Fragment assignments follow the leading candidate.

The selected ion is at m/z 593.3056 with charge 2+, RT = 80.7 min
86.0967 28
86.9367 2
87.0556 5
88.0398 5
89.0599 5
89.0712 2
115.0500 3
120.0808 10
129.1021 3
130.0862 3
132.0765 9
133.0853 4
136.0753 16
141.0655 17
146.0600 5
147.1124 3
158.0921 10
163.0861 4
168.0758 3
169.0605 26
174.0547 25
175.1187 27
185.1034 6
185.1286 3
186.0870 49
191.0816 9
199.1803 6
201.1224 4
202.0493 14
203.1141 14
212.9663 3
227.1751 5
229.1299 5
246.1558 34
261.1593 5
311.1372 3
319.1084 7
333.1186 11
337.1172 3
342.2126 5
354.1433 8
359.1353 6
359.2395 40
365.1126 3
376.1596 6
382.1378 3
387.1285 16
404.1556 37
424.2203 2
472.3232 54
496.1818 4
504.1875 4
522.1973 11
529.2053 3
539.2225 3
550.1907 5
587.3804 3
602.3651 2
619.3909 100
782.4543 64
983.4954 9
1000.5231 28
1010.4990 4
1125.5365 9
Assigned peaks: 175.12 y1 | 246.16 y2 | 359.24 y3 | 472.32 y4 | 619.39 y5 | 782.45 y6 | 1000.52 y7 | 186.09 b2 | 404.16 b3 | 229.13 y2-NH3 | 342.21 y3-NH3 | 602.37 y5-NH3 | 983.50 y7-NH3 | 168.08 b2-H2O | 169.06 b2-NH3 | 387.13 b3-NH3 | 550.19 b4-NH3 | 158.09 a2 | 376.16 a3 | 185.13 internal LA | 199.18 internal LL-CO | 227.18 internal LL | 261.16 internal FL | 311.14 internal YF | 333.12 internal NW[+31.9898] | 354.14 internal W[+31.9898]Y-CO | 382.14 internal W[+31.9898]Y | 424.22 internal YFL | 496.18 internal NW[+31.9898]Y | 529.21 internal W[+31.9898]YF | 86.10 imm. L/I | 87.06 imm. N | 120.08 imm. F | 136.08 imm. Y
Best match: ANW[+31.9898]YFLLAR [90%]
PTMs: dioxidation on W3
Monoisotopic mass: 1184.5978 Da
Share of listed intensity explained: 77%
Bonds covered: 7 of 8
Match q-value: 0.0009
Protein match: Medium-chain specific acyl-CoA dehydrogenase, mitochondrial (ACADM, Q3SZB4)
Location: 198-206
Precursor neutral mass: 1184.597 Da

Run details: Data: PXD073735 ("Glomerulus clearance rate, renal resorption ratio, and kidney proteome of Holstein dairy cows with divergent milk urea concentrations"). The biological material was derived from Bos taurus. Sample details: strain: German Holstein; material: kidney cortex and medulla; medium: total mixed ration, 15% crude protein. The digestion used trypsin. The peptides were measured on Q Exactive HF.